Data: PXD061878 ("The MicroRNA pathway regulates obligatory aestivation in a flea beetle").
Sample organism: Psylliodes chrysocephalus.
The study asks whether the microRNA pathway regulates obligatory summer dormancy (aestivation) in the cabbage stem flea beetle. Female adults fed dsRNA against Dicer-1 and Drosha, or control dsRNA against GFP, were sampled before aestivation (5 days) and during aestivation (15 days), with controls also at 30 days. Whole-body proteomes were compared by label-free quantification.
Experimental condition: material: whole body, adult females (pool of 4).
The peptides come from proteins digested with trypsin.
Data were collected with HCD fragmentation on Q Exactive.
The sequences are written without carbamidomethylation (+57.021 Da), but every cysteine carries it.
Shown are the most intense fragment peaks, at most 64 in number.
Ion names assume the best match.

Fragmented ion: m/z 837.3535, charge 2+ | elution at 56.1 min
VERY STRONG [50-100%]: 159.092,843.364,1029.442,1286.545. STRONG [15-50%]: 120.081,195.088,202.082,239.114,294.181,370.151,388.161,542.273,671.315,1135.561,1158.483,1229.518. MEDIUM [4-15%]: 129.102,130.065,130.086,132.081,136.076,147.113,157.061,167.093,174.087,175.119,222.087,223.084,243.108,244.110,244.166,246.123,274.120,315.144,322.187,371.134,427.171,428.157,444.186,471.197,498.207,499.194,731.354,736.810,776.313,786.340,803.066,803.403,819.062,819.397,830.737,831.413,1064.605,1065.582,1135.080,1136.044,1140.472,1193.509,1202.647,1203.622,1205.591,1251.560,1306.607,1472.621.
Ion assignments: 175.119: y1 +R; 322.187: y2 +F; 542.273: y4 +GY; 671.315: y5 +E; 786.340: y6 +D; 843.364: y7 +G; 1029.442: y8 +W; 1158.483: y9 +E; 1229.518: y10 +A; 1286.545: y11 +G; 1472.621: y12 +W; 736.810: y12²⁺; 202.082: b2 +NS; 388.161: b3 +W; 1140.472: y9-H2O; 370.151: b3-H2O; 371.134: b3-NH3; 427.171: b4-H2O; 428.157: b4-NH3; 498.207: b5-H2O; 499.194: b5-NH3; 174.087: a2; 244.110: internal WG; 246.123: internal SW-CO; 274.120: internal SW; 315.144: internal WGA; 444.186: internal WGAE; 120.081: Imm-F; 136.076: Imm-Y; 159.092: Imm-W
Top candidate: NSWGAEWGDEGYFR
Certainty: 99%
Lower-ranked matches: none
Modifications: none | Calculated monoisotopic mass: 1672.6906 Da | Share of listed intensity explained: 70% | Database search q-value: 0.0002 | From protein: Uncharacterized protein (PSYICH_LOCUS10427, A0A9P0CU24) | Location: 287-300 | Precursor neutral mass: 1672.692 Da